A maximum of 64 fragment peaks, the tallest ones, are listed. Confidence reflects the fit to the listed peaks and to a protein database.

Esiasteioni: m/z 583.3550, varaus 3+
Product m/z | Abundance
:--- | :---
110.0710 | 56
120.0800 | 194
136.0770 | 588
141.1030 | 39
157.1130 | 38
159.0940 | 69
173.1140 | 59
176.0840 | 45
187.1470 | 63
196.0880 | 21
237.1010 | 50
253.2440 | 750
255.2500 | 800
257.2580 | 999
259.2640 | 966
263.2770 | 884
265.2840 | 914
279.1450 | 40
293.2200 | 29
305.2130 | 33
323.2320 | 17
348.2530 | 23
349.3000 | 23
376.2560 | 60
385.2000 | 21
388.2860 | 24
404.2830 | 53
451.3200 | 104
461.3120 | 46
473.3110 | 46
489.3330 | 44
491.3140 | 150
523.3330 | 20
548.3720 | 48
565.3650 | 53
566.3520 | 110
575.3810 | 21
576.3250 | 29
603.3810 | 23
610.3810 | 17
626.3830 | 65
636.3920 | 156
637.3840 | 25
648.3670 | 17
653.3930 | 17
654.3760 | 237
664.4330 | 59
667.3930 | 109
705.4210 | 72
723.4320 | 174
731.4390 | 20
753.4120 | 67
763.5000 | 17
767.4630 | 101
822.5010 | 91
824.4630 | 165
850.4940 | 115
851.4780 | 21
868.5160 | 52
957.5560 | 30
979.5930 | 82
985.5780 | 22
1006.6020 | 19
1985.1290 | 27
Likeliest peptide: (tmtpro)-AIFSVYVVNK(tmtpro) [0.98]
Molecular formula: C71[13C]14H136N14[15N]4O20 | Calculated monoisotopic mass: 1747.0529 Da | Explained intensity: 18% | Backbone bonds with an ion: 9 of 9 | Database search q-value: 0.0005 | Order not shown by the fragments: none
What each peak is: 451.32 -> y1 +K(tmtpro); 565.37 -> y2 +N; 664.43 -> y3 +V; 763.50 -> y4 +V; 376.26 -> b1 +(tmtpro)-A; 489.33 -> b2 +I; 636.39 -> b3 +F; 723.43 -> b4 +S; 822.50 -> b5 +V; 985.58 -> b6 +Y; 705.42 -> b4-H2O; 348.25 -> a1; 120.08 -> Imm-F; 136.08 -> Imm-Y; 305.21 -> intact tag
Probable co-eluting peptide: (tmtpro)-VSYLTLVTDK(tmtpro) [z=3] - 491.31 -> b2; 654.38 -> b3; 667.39 -> y3; 767.46 -> b4; 868.52 -> b5

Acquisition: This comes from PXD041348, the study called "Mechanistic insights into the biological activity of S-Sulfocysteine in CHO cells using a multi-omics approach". Source species: Cricetulus griseus. Recorded for this sample: run type: fraction series; strain: CHO-K1 GS; material: cells; extract: tryptic peptides, high pH reversed-phase fraction; fraction: fraction 4. The proteins underwent trypsin digestion. Note that the instrument was timsTOF Pro.